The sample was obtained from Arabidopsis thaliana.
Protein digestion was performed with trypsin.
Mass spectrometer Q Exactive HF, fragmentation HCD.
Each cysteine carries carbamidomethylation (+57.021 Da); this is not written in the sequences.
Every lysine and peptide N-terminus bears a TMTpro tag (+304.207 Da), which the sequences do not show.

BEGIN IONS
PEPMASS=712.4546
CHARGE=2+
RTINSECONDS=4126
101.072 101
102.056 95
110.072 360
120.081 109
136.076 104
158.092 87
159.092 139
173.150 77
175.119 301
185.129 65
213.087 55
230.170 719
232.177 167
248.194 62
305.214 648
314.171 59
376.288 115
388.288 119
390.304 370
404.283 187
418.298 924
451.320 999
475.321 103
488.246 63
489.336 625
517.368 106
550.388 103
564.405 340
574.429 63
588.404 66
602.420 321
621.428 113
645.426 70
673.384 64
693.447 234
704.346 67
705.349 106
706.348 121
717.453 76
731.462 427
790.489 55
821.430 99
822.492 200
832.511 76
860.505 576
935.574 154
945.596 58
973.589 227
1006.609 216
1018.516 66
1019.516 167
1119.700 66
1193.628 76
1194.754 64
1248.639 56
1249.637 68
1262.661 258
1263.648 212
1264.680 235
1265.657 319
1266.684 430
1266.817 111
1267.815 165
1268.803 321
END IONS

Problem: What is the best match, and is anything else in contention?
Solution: LALEEIK (near certain)

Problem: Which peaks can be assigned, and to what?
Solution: y1 at 451.320 | b1 at 418.298 | cleaved tag at 305.214 | b2 at 489.336 | b5 at 860.505 | b4 at 731.462 | a1 at 390.304 | y2 at 564.405 | b3 at 602.420 | y3 at 693.447 | b6 at 973.589 | y6 at 1006.609 | y4 at 822.492 | y5 at 935.574 | imm. E at 102.056 | a5 at 832.511 | internal-AL at 185.129 | a3 at 574.429 | internal-ALE at 314.171 | a6 at 945.596

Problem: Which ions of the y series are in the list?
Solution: y1, y2, y3, y4, y5 and y6.

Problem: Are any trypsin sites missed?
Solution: The peptide contains none.

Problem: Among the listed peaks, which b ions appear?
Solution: b1, b2, b3, b4, b5 and b6.